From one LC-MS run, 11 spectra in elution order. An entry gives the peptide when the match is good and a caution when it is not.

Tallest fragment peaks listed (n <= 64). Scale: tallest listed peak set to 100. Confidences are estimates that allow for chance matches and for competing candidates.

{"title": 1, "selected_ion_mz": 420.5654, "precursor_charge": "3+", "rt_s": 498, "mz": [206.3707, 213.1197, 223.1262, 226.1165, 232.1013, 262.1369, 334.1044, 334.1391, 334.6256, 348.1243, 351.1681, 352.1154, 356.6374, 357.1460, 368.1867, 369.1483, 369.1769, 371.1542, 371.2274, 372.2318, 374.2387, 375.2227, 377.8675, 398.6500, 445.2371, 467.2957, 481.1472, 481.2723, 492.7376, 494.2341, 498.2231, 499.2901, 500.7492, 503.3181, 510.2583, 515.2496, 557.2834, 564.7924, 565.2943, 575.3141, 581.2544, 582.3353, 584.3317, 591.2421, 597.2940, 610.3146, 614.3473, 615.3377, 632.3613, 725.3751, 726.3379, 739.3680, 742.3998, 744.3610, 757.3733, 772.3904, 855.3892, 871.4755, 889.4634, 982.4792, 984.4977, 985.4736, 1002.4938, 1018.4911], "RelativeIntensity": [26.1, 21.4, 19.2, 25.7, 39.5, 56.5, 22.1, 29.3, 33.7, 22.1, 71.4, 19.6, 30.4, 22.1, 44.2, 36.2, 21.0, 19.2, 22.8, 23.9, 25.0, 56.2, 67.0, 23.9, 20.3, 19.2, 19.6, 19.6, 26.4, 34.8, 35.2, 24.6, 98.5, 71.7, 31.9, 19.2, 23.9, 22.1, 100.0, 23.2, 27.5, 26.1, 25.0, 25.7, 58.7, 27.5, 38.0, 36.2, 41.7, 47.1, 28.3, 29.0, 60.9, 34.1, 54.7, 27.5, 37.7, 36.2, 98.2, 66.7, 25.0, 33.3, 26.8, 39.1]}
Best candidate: LKEEQEKLDK
Confidence: 0.99
Lower-ranked matches: nothing close
Calculated mass: 1258.6769 Da
Backbone bonds with an ion: 7 of 9
Source protein: MORN repeat protein (Fjoh_0610, A5FMC4)
Organism: Flavobacterium johnsoniae
Marked peaks: {"y2": 262.1369, "y3": 375.2227, "y4": 503.3181, "y5": 632.3613, "y7": 889.4634, "y7(2+)": 445.2371, "y8": 1018.4911, "b3": 371.2274, "b6": 757.3733, "b9(2+)": 557.2834, "y5-H2O": 614.3473, "y5-NH3": 615.3377, "y6-H2O": 742.3998, "y8-H2O(2+)": 500.7492, "y9-H2O(2+)": 564.7924, "y9-NH3(2+)": 565.2943, "b5-H2O": 610.3146, "b6-H2O": 739.3680, "int(QEKL)": 499.2901}

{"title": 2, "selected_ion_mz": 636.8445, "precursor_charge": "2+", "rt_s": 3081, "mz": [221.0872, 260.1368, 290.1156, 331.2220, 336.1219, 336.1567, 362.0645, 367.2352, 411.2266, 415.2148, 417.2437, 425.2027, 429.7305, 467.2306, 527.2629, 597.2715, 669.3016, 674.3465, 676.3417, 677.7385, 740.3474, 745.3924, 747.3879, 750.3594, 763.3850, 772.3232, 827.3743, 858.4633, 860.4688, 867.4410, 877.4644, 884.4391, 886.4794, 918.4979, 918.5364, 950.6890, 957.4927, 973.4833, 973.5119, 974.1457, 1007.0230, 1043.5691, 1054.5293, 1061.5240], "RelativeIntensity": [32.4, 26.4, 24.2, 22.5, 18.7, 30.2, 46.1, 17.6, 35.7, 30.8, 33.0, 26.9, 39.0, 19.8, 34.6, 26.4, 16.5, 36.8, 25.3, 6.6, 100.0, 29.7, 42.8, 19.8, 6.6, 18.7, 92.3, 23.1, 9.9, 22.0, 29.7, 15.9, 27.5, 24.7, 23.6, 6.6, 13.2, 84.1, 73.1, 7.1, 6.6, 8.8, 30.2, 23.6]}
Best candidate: SIVDLAEQNGVK
Confidence: 0.90
Lower-ranked matches: nothing close
Calculated mass: 1271.6721 Da
Backbone bonds with an ion: 5 of 11
Source protein: 2-C-methyl-D-erythritol 4-phosphate cytidylyltransferase (SAMN05444388_10623, A0A1M5PS02)
Organism: Flavobacterium johnsoniae
Marked peaks: {"y4": 417.2437, "y6": 674.3465, "y7": 745.3924, "y8": 858.4633, "y8(2+)": 429.7305, "y9": 973.4833, "b4": 415.2148, "y10-H2O": 1054.5293}

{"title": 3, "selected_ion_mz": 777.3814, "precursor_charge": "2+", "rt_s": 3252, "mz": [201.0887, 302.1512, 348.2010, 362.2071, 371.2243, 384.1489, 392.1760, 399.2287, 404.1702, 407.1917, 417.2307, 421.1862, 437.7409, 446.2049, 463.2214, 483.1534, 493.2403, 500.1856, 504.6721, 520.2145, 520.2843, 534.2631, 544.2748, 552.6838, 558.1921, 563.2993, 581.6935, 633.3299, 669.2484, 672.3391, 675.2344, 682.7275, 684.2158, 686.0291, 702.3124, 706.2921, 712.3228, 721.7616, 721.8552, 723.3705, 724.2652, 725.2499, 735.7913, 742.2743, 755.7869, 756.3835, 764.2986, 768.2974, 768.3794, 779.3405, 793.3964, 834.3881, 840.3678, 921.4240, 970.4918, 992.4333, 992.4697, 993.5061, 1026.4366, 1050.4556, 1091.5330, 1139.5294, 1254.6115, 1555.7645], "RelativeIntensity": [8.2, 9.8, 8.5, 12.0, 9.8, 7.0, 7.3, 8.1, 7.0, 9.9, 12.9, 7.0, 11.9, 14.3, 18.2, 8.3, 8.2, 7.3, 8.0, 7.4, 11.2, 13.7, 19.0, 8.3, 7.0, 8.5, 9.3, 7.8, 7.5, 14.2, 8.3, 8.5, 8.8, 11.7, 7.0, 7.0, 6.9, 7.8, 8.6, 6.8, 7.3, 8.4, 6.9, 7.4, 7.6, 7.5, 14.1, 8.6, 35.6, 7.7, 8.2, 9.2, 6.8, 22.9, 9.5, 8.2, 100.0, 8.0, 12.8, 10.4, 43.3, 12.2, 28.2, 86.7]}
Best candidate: EAVYVAENASLEMK
Confidence: 0.99
Lower-ranked matches: nothing close
Calculated mass: 1552.7443 Da
Backbone bonds with an ion: 7 of 13
Marked peaks: {"y3": 407.1917, "y4": 520.2843, "y8": 921.4240, "y9": 992.4697, "y10": 1091.5330, "y11": 1254.6115, "b2": 201.0887, "b4": 463.2214, "b6": 633.3299, "b5-H2O": 544.2748, "precursor-H2O(2+)": 768.3794, "int(VYV)": 362.2071}

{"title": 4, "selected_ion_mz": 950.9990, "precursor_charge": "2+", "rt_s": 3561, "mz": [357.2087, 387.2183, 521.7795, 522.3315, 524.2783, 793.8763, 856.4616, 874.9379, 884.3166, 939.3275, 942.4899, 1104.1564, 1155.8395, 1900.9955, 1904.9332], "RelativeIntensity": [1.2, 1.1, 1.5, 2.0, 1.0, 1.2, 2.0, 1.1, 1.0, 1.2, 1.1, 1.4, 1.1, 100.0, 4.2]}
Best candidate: TRFNEAVQVYNGYVLK
Confidence: 0.60
Lower-ranked matches: nothing close
Marked peaks: {"y4": 522.3315, "y7": 856.4616, "b3-H2O": 387.2183, "precursor-NH3(2+)": 942.4899, "precursor": 1900.9955}

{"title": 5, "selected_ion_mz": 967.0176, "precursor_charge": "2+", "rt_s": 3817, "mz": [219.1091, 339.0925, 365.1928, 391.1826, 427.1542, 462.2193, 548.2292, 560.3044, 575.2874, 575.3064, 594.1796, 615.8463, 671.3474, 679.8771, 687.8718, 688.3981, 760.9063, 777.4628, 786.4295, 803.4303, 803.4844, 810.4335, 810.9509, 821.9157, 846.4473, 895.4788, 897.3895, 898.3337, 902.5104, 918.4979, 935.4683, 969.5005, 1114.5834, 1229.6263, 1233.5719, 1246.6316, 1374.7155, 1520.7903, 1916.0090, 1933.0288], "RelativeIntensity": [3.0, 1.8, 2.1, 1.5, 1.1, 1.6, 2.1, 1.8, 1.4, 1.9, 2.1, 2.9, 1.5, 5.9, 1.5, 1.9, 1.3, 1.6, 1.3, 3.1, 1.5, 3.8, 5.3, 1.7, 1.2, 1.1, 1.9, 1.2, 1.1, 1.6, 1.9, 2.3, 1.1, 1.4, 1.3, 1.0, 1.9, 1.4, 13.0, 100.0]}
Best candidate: EAIVFKDNNTLLIADEK
Confidence: 0.90
Lower-ranked matches: nothing close
Calculated mass: 1932.0204 Da
Backbone bonds with an ion: 9 of 16
Source protein: Uncharacterized protein (BKM63_00685, A0A1J7CWV5)
Organism: Flavobacterium johnsoniae
Marked peaks: {"y3": 391.1826, "y4": 462.2193, "y5": 575.3064, "y8": 902.5104, "y13": 1520.7903, "y13(2+)": 760.9063, "y14(2+)": 810.4335, "b5": 560.3044, "b6": 688.3981, "b7": 803.4303, "b12(2+)": 679.8771, "b12-NH3(2+)": 671.3474, "precursor": 1933.0288}

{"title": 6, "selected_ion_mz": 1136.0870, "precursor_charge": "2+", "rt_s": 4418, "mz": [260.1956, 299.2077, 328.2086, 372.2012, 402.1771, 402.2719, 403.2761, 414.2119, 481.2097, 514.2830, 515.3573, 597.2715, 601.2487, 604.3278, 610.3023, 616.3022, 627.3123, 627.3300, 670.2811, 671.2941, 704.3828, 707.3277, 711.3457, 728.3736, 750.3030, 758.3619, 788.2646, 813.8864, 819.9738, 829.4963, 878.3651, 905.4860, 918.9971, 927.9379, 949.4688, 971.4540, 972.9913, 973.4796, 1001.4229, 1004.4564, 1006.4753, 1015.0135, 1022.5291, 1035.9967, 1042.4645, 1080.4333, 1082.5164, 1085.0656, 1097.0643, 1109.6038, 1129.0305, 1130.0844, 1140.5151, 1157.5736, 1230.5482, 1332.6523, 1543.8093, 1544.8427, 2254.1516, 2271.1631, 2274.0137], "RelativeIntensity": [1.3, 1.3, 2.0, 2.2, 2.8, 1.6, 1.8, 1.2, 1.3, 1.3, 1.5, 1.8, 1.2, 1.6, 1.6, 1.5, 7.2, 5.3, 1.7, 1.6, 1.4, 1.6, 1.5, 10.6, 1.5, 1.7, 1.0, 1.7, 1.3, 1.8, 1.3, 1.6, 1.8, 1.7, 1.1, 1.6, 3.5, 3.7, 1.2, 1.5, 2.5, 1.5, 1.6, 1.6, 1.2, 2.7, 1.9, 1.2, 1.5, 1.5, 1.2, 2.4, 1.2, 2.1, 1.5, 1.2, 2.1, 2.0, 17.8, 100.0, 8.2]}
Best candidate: NLVWNTPESNVNTSEAIAALK
Confidence: 0.90
Lower-ranked matches: nothing close
Calculated mass: 2270.1543 Da
Backbone bonds with an ion: 7 of 20
Source protein: 6-phosphogluconate dehydrogenase, decarboxylating (SAMN05444388_102359, A0A1M5J2P7)
Organism: Flavobacterium johnsoniae
Marked peaks: {"y2": 260.1956, "y4": 402.2719, "y5": 515.3573, "y15": 1543.8093, "y18(2+)": 972.9913, "y19(2+)": 1022.5291, "b5": 627.3300, "b6": 728.3736, "b5-NH3": 610.3023, "b6-NH3": 711.3457, "a3": 299.2077, "precursor": 2271.1631}

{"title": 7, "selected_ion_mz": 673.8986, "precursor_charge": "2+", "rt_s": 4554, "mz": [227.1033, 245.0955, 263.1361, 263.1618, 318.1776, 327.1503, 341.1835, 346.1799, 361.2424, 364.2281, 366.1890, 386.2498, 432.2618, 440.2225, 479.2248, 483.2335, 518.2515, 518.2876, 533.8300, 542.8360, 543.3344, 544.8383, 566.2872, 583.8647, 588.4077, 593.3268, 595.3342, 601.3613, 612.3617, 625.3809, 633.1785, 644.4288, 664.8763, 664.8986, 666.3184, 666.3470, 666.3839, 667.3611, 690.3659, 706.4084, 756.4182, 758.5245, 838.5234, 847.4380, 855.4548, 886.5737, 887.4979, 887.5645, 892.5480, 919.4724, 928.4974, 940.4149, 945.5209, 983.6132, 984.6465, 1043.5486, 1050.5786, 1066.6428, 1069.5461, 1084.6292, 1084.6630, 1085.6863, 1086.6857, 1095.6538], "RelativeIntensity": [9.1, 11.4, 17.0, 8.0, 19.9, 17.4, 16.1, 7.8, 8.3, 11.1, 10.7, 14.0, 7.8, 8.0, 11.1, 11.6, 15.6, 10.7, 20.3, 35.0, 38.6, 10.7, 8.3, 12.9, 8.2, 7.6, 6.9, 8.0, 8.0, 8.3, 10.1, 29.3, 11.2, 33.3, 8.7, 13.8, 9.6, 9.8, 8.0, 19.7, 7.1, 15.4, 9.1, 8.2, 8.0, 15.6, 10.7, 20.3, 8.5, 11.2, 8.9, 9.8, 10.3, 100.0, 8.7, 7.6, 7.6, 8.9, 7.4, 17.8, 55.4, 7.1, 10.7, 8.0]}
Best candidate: YVTPEIGLLTLK
Confidence: 0.90
Lower-ranked matches: nothing close
Calculated mass: 1345.7857 Da
Backbone bonds with an ion: 5 of 11
Source protein: S1 motif domain-containing protein (SAMN05444388_101924, A0A1M5HMM2)
Organism: Flavobacterium johnsoniae
Marked peaks: {"y3": 361.2424, "y6": 644.4288, "y8": 886.5737, "y9": 983.6132, "y10": 1084.6630, "y10(2+)": 542.8360, "b2": 263.1361, "y10-H2O": 1066.6428, "y10-H2O(2+)": 533.8300, "y11-NH3(2+)": 583.8647, "b3-H2O": 346.1799, "b8-H2O": 855.4548, "precursor-H2O(2+)": 664.8986, "y10(2+)+i": 543.3344}

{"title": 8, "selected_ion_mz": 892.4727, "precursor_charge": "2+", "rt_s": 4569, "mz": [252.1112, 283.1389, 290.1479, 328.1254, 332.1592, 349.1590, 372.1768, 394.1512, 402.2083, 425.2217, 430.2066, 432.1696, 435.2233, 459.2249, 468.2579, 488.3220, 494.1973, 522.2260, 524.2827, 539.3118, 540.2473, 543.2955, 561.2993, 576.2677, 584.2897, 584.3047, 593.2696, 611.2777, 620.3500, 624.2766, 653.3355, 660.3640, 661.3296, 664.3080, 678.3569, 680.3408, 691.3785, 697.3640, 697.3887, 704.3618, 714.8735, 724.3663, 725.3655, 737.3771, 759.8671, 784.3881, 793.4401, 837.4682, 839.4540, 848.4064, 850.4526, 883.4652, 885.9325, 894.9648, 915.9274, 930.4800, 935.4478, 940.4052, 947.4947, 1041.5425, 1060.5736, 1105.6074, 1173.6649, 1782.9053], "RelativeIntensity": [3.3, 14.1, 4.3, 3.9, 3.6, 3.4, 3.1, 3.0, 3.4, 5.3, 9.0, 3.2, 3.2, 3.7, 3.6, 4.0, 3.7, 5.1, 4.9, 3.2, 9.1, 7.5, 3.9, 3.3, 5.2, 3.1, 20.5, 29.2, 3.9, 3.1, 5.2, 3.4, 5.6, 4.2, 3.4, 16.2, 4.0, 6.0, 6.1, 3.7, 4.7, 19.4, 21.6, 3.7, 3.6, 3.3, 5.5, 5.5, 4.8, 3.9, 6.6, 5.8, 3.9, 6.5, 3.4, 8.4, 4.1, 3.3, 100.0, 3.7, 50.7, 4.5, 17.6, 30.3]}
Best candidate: AAFYSAILPGLGQAYNK
Confidence: 0.90
Lower-ranked matches: nothing close
Calculated mass: 1782.9305 Da
Backbone bonds with an ion: 7 of 16
Marked peaks: {"y6": 680.3408, "y8": 850.4526, "y9": 947.4947, "y10": 1060.5736, "y11": 1173.6649, "b3": 290.1479, "b5": 540.2473, "b6": 611.2777, "b7": 724.3663, "y9-NH3": 930.4800, "b5-H2O": 522.2260, "b6-H2O": 593.2696, "precursor-H2O(2+)": 883.4652, "int(YSAI)": 435.2233, "int(PGLGQA)": 524.2827}

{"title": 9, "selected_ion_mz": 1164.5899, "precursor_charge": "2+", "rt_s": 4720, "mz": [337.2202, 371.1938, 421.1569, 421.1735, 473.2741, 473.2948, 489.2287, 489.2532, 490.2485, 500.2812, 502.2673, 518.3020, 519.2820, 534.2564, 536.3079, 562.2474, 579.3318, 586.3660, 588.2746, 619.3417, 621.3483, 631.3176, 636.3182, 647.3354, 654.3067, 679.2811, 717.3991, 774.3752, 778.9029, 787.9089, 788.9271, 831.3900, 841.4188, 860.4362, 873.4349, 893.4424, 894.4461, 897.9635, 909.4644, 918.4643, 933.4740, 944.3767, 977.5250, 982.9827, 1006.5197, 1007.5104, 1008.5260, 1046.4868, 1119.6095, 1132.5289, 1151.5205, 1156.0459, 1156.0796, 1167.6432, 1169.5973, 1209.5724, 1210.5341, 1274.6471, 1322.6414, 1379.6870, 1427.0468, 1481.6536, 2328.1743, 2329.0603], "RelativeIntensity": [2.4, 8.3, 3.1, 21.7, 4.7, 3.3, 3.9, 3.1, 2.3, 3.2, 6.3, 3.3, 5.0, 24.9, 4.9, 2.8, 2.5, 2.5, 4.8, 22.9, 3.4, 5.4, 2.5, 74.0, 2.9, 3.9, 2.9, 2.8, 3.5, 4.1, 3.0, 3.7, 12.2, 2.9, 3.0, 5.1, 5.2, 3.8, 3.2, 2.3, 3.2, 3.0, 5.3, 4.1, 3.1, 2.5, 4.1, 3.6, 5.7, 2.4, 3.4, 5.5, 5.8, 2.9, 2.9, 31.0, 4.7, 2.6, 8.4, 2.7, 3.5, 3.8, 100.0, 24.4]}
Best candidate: YEQLLPYVLPYQNAENAFR
Confidence: 0.90
Lower-ranked matches: nothing close
Calculated mass: 2327.1586 Da
Backbone bonds with an ion: 6 of 18
Source protein: Isoleucine--tRNA ligase (ileS, A5FM29)
Organism: Flavobacterium johnsoniae
Marked peaks: {"y5": 636.3182, "y10": 1209.5724, "y11": 1322.6414, "y14(2+)": 841.4188, "y15(2+)": 897.9635, "b3": 421.1735, "b4": 534.2564, "b5": 647.3354, "b8": 1006.5197, "b9": 1119.6095, "y4-NH3": 490.2485, "a5": 619.3417, "precursor-NH3(2+)": 1156.0796, "precursor": 2328.1743, "int(EQL)": 371.1938, "int(LPYV)": 473.2741, "int(LPYQ)": 502.2673}

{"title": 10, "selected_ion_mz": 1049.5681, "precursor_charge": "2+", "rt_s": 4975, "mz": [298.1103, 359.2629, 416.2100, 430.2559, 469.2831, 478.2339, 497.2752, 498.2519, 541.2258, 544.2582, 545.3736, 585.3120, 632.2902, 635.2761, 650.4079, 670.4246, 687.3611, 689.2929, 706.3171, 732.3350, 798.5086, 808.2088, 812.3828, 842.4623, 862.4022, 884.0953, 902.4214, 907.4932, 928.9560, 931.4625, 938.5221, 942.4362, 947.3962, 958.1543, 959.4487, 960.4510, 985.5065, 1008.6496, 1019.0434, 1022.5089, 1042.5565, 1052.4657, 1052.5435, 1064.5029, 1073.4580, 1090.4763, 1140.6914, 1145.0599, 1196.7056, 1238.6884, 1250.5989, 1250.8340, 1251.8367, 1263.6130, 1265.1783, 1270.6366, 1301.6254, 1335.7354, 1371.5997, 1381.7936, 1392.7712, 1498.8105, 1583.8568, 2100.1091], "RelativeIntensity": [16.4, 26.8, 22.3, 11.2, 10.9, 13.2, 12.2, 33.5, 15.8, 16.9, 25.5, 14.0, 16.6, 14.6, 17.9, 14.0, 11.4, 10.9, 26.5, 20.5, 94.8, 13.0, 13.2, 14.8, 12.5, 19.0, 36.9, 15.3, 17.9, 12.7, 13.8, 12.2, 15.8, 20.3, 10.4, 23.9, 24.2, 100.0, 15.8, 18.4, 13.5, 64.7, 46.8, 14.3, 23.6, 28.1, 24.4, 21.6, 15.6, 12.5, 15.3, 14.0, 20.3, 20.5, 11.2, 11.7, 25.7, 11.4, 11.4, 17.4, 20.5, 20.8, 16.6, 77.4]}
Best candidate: AVSGTVSDNAGMPLPGVSVLVK
Confidence: 0.90
Lower-ranked matches: nothing close
Calculated mass: 2097.1140 Da
Backbone bonds with an ion: 9 of 21
Marked peaks: {"y3": 359.2629, "y5": 545.3736, "y8": 798.5086, "y10": 1008.6496, "y12": 1196.7056, "y14": 1381.7936, "y16": 1583.8568, "b5": 416.2100, "b10": 902.4214, "b11": 959.4487, "b12": 1090.4763, "b6-H2O": 497.2752, "b12-NH3": 1073.4580}

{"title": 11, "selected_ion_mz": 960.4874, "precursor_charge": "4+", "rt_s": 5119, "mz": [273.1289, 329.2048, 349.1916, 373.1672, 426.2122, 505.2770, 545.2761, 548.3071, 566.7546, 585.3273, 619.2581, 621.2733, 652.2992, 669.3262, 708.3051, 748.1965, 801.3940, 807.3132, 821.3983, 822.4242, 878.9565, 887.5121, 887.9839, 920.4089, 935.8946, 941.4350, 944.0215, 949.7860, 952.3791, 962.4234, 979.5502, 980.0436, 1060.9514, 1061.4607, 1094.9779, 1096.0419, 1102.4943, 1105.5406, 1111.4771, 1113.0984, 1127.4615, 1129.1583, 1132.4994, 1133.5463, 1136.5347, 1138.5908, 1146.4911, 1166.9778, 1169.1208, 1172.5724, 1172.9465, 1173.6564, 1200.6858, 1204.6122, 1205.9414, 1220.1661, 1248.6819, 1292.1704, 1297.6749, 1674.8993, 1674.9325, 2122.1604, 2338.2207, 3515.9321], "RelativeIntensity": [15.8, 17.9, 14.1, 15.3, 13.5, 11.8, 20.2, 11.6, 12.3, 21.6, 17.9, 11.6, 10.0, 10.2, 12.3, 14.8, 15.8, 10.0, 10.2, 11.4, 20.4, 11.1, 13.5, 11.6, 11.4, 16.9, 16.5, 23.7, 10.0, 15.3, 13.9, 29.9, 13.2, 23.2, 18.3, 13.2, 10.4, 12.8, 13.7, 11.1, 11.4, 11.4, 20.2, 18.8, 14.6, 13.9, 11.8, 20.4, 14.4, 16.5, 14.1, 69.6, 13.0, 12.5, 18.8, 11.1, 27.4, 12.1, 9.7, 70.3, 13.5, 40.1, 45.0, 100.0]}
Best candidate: NLVDMLDEMAITGVDTYAIVPEFTPEETKLIDKK
Confidence: 0.90
Lower-ranked matches: nothing close
Calculated mass: 3837.9308 Da
Backbone bonds with an ion: 10 of 33
Source protein: Biopolymer transporter ExbD (Fjoh_0491, A5FMP2)
Organism: Flavobacterium johnsoniae
Marked peaks: {"y10": 1200.6858, "y14": 1674.8993, "y16(2+)": 944.0215, "y17(2+)": 979.5502, "y20(2+)": 1169.1208, "y23(2+)": 1297.6749, "y32(3+)": 1204.6122, "b7": 801.3940, "b9": 1061.4607, "b10": 1132.4994, "y15-NH3(2+)": 878.9565, "b6-NH3": 669.3262, "y17(2+)+i": 980.0436}

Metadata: The specimen is from Flavobacterium johnsoniae. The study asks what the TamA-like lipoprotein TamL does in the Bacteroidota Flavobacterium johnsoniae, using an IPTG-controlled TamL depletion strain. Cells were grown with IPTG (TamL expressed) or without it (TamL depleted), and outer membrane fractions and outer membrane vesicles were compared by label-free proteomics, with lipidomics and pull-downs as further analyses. Sample conditions: medium: CYE medium. The enzyme used for digestion was trypsin. Acquisition instrument: timsTOF Pro.